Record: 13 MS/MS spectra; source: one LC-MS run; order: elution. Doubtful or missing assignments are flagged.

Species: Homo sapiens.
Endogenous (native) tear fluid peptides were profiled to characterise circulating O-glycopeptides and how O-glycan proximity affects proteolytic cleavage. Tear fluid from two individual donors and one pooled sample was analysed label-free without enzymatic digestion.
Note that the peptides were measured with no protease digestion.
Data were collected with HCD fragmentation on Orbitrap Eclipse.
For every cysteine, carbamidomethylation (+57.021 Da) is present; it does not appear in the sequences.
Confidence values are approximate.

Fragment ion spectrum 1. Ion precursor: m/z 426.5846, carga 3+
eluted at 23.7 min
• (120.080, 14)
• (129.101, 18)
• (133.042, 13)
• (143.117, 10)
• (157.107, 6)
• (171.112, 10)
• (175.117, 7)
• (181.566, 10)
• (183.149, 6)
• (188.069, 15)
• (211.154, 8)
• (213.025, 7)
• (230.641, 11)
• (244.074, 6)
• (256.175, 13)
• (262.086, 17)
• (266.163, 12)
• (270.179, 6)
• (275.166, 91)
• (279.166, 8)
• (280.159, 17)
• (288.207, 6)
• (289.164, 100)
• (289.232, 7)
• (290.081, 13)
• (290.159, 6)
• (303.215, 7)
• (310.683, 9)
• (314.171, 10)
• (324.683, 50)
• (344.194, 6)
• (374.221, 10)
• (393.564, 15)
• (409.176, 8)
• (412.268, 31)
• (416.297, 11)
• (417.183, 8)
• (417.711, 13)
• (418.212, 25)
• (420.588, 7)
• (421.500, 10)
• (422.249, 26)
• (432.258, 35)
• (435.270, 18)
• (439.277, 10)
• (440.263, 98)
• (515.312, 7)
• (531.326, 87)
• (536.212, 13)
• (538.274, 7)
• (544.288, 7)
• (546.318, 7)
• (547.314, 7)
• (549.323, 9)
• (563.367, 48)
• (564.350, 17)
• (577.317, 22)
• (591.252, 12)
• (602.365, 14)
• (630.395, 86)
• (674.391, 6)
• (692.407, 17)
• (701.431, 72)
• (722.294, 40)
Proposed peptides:
  RVPSHAVVARSV [99%]
Calculated mass: 1276.7364 Da
Cleavages seen: 6 of 11
Protein match: Lactotransferrin (LTF, P02788)
Protein's organism: Homo sapiens
Annotated peaks: b2-NH3^2 at 120.080, int(AV-CO) at 143.117, int(AV) at 171.112, b2 at 256.175, y5^2 at 266.163, b5-H2O^2 at 280.159, b5^2 at 289.164, b6^2 at 324.683, y3-NH3 at 344.194, b7^2 at 374.221, a4 at 412.268, precursor-H2O^3 at 420.588, b4-H2O at 422.249, y4 at 432.258, b4 at 440.263, y5 at 531.326, b5 at 577.317, y6 at 630.395, y7 at 701.431

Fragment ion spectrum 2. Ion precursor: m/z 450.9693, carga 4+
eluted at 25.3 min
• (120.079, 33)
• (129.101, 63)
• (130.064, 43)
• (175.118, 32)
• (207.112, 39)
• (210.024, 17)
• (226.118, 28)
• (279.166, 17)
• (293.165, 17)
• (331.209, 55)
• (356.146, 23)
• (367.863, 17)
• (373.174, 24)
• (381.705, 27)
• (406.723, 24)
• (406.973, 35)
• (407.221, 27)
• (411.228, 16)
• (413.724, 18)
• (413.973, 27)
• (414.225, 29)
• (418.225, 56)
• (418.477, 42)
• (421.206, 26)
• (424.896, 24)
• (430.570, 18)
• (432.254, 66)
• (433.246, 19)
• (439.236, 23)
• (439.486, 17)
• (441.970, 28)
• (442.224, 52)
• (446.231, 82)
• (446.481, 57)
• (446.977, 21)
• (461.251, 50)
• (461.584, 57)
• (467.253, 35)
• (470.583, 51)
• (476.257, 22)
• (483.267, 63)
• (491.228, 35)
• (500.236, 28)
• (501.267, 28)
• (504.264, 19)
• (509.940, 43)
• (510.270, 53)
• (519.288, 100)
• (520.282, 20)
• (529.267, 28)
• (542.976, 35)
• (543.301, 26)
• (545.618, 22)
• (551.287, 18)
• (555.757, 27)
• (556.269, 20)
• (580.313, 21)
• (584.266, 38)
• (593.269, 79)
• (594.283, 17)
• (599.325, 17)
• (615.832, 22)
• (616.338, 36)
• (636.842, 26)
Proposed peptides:
  KQSESSHGWTGPSTGVR [90%]
Calculated mass: 1799.8551 Da
Cleavages seen: 5 of 16
Protein match: Filaggrin (FLG, P20930)
Protein's organism: Homo sapiens
Annotated peaks: b2-H2O^2 at 120.079, y1 at 175.118, y3 at 331.209, y4 at 432.254, y5 at 519.288, b10-H2O^2 at 555.757, b11-H2O^2 at 584.266, b11^2 at 593.269, y6 at 616.338

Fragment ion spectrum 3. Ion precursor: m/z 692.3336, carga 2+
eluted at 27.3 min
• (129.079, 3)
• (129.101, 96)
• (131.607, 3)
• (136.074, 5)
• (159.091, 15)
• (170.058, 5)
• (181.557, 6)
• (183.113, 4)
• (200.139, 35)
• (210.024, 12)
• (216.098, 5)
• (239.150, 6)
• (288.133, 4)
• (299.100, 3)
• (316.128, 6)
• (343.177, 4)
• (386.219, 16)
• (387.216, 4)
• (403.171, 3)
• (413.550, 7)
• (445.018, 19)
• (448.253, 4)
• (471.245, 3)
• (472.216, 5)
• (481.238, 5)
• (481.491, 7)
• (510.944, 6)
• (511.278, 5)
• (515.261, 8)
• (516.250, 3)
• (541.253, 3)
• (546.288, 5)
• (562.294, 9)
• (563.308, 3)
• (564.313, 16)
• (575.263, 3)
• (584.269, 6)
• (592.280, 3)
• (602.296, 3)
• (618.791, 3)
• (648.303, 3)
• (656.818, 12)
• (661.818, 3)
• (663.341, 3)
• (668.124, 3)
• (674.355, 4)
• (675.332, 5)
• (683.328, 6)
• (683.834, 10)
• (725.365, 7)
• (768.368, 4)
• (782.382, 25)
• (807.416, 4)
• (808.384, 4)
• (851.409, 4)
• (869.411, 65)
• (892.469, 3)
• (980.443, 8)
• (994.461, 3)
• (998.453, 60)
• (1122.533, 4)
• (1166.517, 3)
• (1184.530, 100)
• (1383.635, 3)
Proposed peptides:
  AKWESGYNTRAT [99%]
Calculated mass: 1382.6579 Da
Cleavages seen: 8 of 11
Protein match: Lysozyme C (LYZ, P61626)
Protein's organism: Homo sapiens
Annotated peaks: Y immonium at 136.074, W immonium at 159.091, b2-NH3 at 183.113, b2 at 200.139, int(NT) at 216.098, int(WE-CO) at 288.133, int(WE) at 316.128, b3 at 386.219, y4 at 448.253, b4 at 515.261, y5 at 562.294, b5 at 602.296, y11-NH3^2 at 648.303, y11^2 at 656.818, precursor-H2O^2 at 683.328, y6 at 725.365, y7 at 782.382, y8-H2O at 851.409, y8 at 869.411, y9-H2O at 980.443, y9 at 998.453, y10-H2O at 1166.517, y10 at 1184.530

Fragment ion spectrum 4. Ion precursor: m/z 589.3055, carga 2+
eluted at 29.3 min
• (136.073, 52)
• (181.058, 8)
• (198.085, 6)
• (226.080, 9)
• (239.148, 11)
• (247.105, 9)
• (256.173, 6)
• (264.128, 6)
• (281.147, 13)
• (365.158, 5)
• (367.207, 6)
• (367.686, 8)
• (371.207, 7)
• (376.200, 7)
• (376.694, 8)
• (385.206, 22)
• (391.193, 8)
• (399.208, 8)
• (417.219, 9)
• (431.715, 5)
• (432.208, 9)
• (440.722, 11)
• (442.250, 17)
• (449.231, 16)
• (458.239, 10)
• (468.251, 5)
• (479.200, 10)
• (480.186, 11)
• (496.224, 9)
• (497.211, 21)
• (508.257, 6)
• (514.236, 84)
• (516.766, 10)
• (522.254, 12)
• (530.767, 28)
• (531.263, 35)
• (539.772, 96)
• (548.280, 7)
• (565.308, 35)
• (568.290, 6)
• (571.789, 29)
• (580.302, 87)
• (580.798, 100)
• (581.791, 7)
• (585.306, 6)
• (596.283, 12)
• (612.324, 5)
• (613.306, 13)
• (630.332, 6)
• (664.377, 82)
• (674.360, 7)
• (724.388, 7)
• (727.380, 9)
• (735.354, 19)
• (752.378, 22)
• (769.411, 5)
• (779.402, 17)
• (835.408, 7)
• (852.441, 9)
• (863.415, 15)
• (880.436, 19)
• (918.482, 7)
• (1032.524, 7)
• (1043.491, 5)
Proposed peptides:
  QNRDVRQYV [99%]
Calculated mass: 1176.6000 Da
Cleavages seen: 7 of 8
Protein match: Lysozyme C (LYZ, P61626)
Protein's organism: Homo sapiens
Annotated peaks: Y immonium at 136.073, b2-NH3 at 226.080, y2 at 281.147, b6-H2O^2 at 376.200, b6-NH3^2 at 376.694, b6^2 at 385.206, b3 at 399.208, b7-NH3^2 at 440.722, b7^2 at 449.231, y7^2 at 468.251, b4-H2O at 496.224, b4-NH3 at 497.211, b4 at 514.236, y8-NH3^2 at 516.766, b8-NH3^2 at 522.254, b8^2 at 530.767, y4-NH3 at 548.280, y4 at 565.308, precursor-H2O^2 at 580.302, precursor-NH3^2 at 580.798, a5 at 585.306, b5-NH3 at 596.283, b5 at 613.306, y5 at 664.377, b6-NH3 at 752.378, b6 at 769.411, y6 at 779.402, b7-NH3 at 880.436, y7-NH3 at 918.482, y8-NH3 at 1032.524, b8-NH3 at 1043.491

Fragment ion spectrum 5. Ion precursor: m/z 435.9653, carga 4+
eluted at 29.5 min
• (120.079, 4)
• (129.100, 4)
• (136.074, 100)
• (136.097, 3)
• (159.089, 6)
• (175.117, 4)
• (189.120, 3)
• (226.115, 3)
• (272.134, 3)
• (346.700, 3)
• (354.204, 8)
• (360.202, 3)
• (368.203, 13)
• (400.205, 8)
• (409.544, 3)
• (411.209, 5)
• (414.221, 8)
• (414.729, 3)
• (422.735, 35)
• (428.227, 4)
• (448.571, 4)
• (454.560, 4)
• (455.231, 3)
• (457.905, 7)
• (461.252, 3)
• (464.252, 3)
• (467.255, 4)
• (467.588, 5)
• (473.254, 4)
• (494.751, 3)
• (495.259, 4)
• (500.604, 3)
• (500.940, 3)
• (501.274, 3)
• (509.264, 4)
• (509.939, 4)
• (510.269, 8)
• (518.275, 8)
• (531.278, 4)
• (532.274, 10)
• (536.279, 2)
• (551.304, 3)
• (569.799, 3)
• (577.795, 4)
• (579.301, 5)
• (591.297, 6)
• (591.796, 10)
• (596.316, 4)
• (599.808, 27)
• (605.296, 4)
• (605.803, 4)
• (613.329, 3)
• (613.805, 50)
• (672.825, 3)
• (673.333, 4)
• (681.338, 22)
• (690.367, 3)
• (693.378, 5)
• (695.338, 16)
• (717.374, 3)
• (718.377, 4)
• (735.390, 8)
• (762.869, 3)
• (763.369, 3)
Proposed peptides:
  YGTERQPRTHYYAV [90%]
Calculated mass: 1739.8380 Da
Cleavages seen: 5 of 13
Protein match: Lactotransferrin (LTF, P02788)
Protein's organism: Homo sapiens
Annotated peaks: Y immonium at 136.074, y2 at 189.120, b10^3 at 409.544, y7^2 at 455.231, b8^2 at 494.751, b10-NH3^2 at 605.296, b10-NH3^2 iso1 at 605.803, b10^2 at 613.805, b11^2 at 695.338

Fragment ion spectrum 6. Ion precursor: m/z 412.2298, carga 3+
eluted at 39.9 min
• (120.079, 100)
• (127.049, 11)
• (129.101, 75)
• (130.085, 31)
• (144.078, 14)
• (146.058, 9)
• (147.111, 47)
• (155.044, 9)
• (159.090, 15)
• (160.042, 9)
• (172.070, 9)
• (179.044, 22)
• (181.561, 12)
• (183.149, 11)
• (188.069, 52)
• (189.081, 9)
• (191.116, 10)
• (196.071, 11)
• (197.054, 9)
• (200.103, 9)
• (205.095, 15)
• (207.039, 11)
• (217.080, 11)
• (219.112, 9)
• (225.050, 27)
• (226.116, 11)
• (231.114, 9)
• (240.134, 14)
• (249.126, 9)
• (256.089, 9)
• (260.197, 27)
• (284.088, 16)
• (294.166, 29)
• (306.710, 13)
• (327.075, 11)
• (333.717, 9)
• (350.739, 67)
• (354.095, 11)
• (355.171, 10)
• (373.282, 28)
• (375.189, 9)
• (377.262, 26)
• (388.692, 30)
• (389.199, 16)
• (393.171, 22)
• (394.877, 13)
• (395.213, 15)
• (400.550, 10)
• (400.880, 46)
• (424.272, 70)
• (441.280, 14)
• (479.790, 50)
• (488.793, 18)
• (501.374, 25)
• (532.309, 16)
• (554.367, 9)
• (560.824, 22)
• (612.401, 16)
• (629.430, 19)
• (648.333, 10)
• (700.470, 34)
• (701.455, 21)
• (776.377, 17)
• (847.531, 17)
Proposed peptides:
  NGSEFAQKLLK [99%]
Calculated mass: 1233.6717 Da
Cleavages seen: 10 of 10
Protein match: Extracellular glycoprotein lacritin (LACRT, Q9GZZ8)
Protein's organism: Homo sapiens
Annotated peaks: F immonium at 120.079, y1-H2O at 129.101, y1-NH3 at 130.085, a2 at 144.078, y1 at 147.111, b2-NH3 at 155.044, b2 at 172.070, int(FA-CO) at 191.116, int(AQ) at 200.103, int(SE) at 217.080, int(FA) at 219.112, y2 at 260.197, y5-NH3^2 at 306.710, y6^2 at 350.739, y3 at 373.282, y7^2 at 424.272, int(AQKL) at 441.280, y8-H2O^2 at 479.790, y8^2 at 488.793, y4 at 501.374, y9^2 at 532.309, y10^2 at 560.824, y5-NH3 at 612.401, y5 at 629.430, y6 at 700.470, y7 at 847.531

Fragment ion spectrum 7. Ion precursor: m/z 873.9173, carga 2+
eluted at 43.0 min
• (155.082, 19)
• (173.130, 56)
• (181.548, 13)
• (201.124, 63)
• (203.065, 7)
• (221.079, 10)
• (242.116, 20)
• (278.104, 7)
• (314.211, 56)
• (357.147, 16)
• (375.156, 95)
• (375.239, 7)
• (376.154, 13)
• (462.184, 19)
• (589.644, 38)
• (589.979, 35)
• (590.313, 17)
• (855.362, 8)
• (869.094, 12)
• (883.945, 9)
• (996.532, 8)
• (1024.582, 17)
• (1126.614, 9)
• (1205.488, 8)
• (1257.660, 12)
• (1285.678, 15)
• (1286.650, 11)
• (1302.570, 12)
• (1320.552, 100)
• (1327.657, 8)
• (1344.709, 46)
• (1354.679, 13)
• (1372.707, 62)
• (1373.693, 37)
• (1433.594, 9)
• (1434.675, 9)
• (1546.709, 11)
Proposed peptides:
  SILIPRQSETCSPGSD [90%]
Calculated mass: 1745.8254 Da
Cleavages seen: 8 of 15
Annotated peaks: int(PG) at 155.082, a2 at 173.130, b2 at 201.124, y2-H2O at 203.065, y2 at 221.079, int(SPG) at 242.116, y3 at 278.104, b3 at 314.211, y4-H2O at 357.147, y4 at 375.156, y5 at 462.184, b9 at 1024.582, y11-H2O at 1205.488, b11 at 1285.678, y12-H2O at 1302.570, y12 at 1320.552, a12 at 1344.709, b12-H2O at 1354.679, b12 at 1372.707, y14 at 1546.709

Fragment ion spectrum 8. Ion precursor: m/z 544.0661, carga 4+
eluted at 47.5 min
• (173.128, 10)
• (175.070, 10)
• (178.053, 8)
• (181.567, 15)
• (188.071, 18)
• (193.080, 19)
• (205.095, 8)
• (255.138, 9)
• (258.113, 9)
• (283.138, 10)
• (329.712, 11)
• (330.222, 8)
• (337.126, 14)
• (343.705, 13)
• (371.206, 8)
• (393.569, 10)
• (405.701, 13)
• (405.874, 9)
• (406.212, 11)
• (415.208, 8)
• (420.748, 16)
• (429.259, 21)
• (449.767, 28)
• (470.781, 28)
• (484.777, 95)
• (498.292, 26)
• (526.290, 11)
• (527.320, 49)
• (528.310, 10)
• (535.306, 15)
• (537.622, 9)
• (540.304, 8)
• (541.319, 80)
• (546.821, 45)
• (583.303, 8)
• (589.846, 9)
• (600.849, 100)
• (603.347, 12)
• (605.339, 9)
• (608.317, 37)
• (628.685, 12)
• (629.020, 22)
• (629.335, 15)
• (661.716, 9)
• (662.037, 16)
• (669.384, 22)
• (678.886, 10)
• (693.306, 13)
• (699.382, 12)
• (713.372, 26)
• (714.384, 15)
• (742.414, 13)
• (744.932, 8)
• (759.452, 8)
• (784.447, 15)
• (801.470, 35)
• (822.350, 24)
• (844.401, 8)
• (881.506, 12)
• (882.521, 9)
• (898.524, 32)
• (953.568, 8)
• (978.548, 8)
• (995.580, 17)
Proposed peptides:
  RRPYLPGQLPPPPLYRPR [90%]
Calculated mass: 2172.2432 Da
Cleavages seen: 8 of 17
Protein match: Opiorphin prepropeptide (OPRPN, Q99935)
Protein's organism: Homo sapiens
Annotated peaks: b5^2 at 343.705, b10^3 at 393.569, b7^2 at 420.748, y7^2 at 449.767, b8^2 at 484.777, y8^2 at 498.292, b14^3 at 528.310, b9^2 at 541.319, y9^2 at 546.821, b10^2 at 589.846, b5-NH3 at 669.384, y6-NH3 at 784.447, y6 at 801.470, y7-NH3 at 881.506, y7 at 898.524, y8-NH3 at 978.548, y8 at 995.580

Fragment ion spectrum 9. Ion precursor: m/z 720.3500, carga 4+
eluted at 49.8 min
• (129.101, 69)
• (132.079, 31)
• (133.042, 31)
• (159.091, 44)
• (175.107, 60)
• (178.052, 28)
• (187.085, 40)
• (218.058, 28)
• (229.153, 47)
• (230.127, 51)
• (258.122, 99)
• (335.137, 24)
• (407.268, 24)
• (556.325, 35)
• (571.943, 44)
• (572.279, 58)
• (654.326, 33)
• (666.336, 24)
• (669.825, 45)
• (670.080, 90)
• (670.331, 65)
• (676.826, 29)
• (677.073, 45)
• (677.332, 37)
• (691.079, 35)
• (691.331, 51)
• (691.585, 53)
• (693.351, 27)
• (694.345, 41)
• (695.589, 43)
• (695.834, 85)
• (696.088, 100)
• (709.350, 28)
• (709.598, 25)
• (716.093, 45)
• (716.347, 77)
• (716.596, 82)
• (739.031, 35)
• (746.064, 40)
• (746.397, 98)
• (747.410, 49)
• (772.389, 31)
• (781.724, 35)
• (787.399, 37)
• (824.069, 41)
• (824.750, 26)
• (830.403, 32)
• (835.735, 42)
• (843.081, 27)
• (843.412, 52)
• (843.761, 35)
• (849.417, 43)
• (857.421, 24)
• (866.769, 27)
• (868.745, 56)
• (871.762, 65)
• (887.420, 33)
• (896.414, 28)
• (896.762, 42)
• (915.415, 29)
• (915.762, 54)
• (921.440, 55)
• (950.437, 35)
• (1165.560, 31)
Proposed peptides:
  AWVAWRNRCQNRDVRQYVQGCGV [60%]
  other [40%]
Annotated peaks: C(cam) immonium at 133.042, W immonium at 159.091, y2 at 175.107, a2 at 230.127, b2 at 258.122, y3 at 335.137, b13^3 at 571.943, b13^3 iso1 at 572.279, precursor-NH3^4 at 716.093, precursor-NH3^4 iso1 at 716.347, precursor-NH3^4 iso2 at 716.596, y10 at 1165.560

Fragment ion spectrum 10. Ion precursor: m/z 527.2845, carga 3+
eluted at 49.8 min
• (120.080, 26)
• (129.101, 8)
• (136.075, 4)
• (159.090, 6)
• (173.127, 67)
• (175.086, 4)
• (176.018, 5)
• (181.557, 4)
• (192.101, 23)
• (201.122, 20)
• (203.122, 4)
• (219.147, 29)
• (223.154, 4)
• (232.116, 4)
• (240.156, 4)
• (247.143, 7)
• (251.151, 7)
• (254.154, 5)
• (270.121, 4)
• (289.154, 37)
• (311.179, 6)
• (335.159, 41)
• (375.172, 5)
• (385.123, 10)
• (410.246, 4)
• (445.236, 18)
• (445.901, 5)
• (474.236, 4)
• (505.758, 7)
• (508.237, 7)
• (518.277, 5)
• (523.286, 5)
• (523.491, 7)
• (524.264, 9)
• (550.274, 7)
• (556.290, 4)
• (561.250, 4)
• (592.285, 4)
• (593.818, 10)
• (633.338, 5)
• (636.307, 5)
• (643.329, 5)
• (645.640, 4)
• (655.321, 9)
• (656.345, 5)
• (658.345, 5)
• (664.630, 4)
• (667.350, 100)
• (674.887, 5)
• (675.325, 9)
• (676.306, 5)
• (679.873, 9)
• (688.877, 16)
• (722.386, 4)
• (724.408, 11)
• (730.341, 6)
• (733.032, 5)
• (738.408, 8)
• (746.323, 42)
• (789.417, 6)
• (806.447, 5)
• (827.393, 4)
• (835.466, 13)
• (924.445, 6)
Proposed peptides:
  FVPGRVPPSSFSRF [90%]
Calculated mass: 1578.8307 Da
Cleavages seen: 6 of 13
Protein match: Opiorphin prepropeptide (OPRPN, Q99935)
Protein's organism: Homo sapiens
Annotated peaks: F immonium at 120.080, a2 at 219.147, b2 at 247.143, int(PGR) at 311.179, int(VPGR) at 410.246, y12^3 at 445.236, y4 at 556.290, y5 at 643.329, y12-H2O^2 at 658.345, y12^2 at 667.350, y6 at 730.341, y7 at 827.393, y8 at 924.445

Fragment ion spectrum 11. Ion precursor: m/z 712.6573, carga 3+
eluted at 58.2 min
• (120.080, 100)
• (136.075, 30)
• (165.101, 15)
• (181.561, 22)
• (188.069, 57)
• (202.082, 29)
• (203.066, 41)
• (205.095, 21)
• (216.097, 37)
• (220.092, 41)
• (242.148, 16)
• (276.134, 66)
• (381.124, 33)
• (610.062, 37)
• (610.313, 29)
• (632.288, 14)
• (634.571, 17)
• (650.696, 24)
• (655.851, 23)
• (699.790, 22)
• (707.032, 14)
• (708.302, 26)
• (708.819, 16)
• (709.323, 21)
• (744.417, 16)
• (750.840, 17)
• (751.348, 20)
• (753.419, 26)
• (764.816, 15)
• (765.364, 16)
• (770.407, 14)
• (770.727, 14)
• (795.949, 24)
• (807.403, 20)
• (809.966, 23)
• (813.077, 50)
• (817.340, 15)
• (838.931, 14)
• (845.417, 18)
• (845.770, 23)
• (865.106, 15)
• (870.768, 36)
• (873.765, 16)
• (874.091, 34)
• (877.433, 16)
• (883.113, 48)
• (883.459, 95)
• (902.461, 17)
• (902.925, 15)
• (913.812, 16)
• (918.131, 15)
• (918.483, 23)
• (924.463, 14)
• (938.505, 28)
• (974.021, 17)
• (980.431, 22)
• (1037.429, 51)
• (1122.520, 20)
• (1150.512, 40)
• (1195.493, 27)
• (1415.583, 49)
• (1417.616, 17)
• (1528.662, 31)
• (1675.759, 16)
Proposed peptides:
  TNYNAGDRSTDYGIFQINS [90%]
Calculated mass: 2134.9556 Da
Cleavages seen: 5 of 18
Protein match: Lysozyme C (LYZ, P61626)
Protein's organism: Homo sapiens
Annotated peaks: F immonium at 120.080, Y immonium at 136.075, y2-H2O at 202.082, y2-NH3 at 203.066, b2 at 216.097, y2 at 220.092, b13-NH3^2 at 699.790, b13^2 at 708.302, b11 at 1195.493, b13 at 1415.583, b14 at 1528.662

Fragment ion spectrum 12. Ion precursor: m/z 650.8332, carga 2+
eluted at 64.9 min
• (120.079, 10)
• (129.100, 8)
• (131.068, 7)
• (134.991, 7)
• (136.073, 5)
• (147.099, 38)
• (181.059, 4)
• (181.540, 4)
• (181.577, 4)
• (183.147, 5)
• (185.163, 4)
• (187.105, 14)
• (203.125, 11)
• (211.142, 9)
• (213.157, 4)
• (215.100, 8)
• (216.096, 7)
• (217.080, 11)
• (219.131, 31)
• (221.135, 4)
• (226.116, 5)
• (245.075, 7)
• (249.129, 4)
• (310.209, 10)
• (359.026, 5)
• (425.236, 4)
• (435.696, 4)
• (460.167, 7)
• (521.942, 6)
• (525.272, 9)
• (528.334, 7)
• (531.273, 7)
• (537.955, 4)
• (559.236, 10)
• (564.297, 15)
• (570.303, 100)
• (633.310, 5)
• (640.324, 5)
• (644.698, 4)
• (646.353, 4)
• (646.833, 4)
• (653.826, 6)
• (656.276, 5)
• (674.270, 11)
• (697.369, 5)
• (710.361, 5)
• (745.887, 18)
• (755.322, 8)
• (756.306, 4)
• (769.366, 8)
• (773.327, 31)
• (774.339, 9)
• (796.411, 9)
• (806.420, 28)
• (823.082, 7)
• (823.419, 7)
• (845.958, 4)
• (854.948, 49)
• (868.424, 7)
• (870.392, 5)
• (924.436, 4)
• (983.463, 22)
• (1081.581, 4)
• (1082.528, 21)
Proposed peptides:
  DVSQEDVPLVIS [99%]
Calculated mass: 1299.6558 Da
Cleavages seen: 7 of 11
Protein match: Salivary acidic proline-rich phosphoprotein 1/2 (PRH1, P02810)
Protein's organism: Homo sapiens
Annotated peaks: a2 at 187.105, b2 at 215.100, y2 at 219.131, int(VPL) at 310.209, int(DVPL) at 425.236, int(SQED) at 460.167, y5 at 528.334, b5 at 559.236, b6 at 674.270, b7-H2O at 755.322, b7-NH3 at 756.306, b7 at 773.327, b8 at 870.392, b9 at 983.463, b10 at 1082.528

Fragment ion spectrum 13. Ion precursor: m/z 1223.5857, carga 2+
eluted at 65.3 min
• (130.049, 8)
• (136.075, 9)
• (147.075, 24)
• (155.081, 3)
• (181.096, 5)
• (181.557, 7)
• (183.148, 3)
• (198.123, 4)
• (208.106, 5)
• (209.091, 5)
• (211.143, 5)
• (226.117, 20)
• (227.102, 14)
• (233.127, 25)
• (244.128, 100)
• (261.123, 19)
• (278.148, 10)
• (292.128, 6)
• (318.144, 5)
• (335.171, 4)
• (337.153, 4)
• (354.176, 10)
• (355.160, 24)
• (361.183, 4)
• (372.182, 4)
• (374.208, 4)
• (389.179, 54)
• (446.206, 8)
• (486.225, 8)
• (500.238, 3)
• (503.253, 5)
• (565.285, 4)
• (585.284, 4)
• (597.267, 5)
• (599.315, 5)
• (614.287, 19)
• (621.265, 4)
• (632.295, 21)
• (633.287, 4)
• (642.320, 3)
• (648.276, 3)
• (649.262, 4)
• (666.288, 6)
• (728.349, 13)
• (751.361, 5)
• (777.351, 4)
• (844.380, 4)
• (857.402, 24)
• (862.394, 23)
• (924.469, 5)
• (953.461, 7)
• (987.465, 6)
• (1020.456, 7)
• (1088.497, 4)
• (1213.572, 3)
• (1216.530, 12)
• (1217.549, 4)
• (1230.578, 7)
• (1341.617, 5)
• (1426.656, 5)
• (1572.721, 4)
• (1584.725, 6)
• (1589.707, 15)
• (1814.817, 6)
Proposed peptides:
  GYGPYQPVPEQPLYPQPYQPQ [90%]
Calculated mass: 2445.1641 Da
Cleavages seen: 10 of 20
Protein match: Statherin (STATH, P02808)
Protein's organism: Homo sapiens
Annotated peaks: y1-NH3 at 130.049, Y immonium at 136.075, y1 at 147.075, int(GP) at 155.081, int(PL-CO) at 183.148, int(PL) at 211.143, y2-H2O at 226.117, y2-NH3 at 227.102, int(PY-CO) at 233.127, y2 at 244.128, int(PY) at 261.123, int(YQ) at 292.128, int(YGP) at 318.144, y3-H2O at 354.176, y3-NH3 at 355.160, y3 at 372.182, int(PYQ) at 389.179, int(PLYPQ) at 599.315, int(PQPYQ) at 614.287, y5 at 632.295, b6-H2O at 648.276, b6-NH3 at 649.262, b6 at 666.288, int(PEQPLY) at 728.349, b8-H2O at 844.380, y7 at 857.402, b8 at 862.394, y8 at 1020.456, b10 at 1088.497, y10-NH3 at 1213.572, b11 at 1216.530, y11-NH3 at 1341.617, b14-NH3 at 1572.721, y13 at 1584.725